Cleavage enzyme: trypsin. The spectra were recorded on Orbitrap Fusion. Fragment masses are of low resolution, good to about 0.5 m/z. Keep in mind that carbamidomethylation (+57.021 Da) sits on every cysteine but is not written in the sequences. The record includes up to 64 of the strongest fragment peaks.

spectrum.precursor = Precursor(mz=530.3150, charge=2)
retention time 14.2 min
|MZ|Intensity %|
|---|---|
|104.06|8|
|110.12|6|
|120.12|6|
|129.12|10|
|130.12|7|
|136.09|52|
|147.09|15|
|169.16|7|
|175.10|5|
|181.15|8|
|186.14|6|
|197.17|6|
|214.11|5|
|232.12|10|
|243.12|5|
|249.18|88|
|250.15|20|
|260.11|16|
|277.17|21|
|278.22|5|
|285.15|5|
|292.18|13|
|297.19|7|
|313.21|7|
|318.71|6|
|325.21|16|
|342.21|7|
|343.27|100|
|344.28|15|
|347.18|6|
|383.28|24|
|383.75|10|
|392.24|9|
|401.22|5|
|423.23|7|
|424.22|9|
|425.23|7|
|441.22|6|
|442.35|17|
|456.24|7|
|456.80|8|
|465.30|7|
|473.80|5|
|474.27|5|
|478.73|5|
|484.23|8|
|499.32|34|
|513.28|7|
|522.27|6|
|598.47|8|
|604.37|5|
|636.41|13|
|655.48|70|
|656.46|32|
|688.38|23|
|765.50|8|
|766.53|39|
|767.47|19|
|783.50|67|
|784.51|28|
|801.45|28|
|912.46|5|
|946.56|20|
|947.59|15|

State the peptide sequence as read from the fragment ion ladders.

The uncharged mass of the precursor at m/z 530.3150 (2+) is 1058.615 Da.

y series, reading in from the C-terminus, initial value water plus a proton (19.018):
y1 147.09: +128.07 = K/Q
y3 343.27: +196.18 = a gap that may be P + V (this step gives no order)
y4 442.35: +99.08 = V
y? 598.47: +156.12 = a gap that may be R, or G + V (this step gives no order)
y? 655.48: +57.01 = G
y? 783.50: +128.02 = K/Q
y? 946.56: +163.06 = Y
Subtract the last y ion from the whole peptide (MH+): 113.06 = L/I

Result: LY(K/Q)G[156.12]V[196.18](K/Q), incomplete where a mass is shown. Mass does not tell L from I, so L stands for either.

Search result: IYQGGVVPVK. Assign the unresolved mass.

The gap of 156.12 is GV, calculated 156.090.
The gap of 196.18 is PV, calculated 196.121.
The peptide's calculated mass is 1058.612 Da.

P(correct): 99%
Labelled peaks:
| m/z | ion |
|---|---|
| 147.09 | y1 |
| 343.27 | y3 |
| 442.35 | y4 |
| 598.47 | y6 |
| 655.48 | y7 |
| 783.50 | y8 |
| 392.24 | y8^2 |
| 946.56 | y9 |
| 473.80 | y9^2 |
| 277.17 | b2 |
| 129.12 | y1-H2O |
| 325.21 | y3-H2O |
| 424.22 | y4-H2O |
| 765.50 | y8-H2O |
| 249.18 | a2 |
| 136.09 | imm(Y) |
| 656.46 | y7 13C |
| 784.51 | y8 13C |
| 947.59 | y9 13C |